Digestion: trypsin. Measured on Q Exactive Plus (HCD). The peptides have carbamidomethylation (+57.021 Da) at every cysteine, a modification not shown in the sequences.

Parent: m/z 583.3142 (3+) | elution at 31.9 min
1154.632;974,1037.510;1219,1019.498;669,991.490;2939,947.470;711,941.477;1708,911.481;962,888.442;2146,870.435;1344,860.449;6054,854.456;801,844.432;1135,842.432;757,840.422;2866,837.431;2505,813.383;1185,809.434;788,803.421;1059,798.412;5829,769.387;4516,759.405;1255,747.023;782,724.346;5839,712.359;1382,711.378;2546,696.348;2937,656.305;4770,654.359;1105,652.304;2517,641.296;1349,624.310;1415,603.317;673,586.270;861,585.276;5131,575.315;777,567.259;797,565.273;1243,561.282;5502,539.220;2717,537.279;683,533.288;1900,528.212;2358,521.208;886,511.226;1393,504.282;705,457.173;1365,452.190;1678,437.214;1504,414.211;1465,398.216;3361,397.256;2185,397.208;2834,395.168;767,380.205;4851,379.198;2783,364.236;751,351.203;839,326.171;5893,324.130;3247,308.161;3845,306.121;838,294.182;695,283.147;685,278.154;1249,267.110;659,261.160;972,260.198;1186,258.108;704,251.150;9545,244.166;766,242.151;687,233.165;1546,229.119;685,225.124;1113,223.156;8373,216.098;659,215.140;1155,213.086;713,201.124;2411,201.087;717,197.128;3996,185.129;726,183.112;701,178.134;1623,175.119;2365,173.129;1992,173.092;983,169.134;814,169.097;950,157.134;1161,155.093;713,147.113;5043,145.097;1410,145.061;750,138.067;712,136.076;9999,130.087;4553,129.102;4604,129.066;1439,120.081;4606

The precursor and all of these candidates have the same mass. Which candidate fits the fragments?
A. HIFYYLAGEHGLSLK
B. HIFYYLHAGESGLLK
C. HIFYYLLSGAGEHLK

C - HIFYYLLSGAGEHLK. A count of matched b and y ions gives 8 for A, 8 for B and 11 for C.

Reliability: almost certain
Peak assignments: 147.113 y1, 260.198 y2, 397.256 y3, 654.359 y6, 711.378 y7, 798.412 y8, 251.150 b2, 398.216 b3, 561.282 b4, 724.346 b5, 837.431 b6, 129.102 y1-18, 130.087 y1-17, 504.282 y10-17^2, 380.205 b3-18, 223.156 a2, 533.288 a4, 696.348 a5, 809.434 a6, 216.098 int(SGA), 258.108 int(AGE), 306.121 int(GEH-18), 324.130 int(GEH), 395.168 int(AGEH), 437.214 int(GEHL), 120.081 imm(F), 136.076 imm(Y)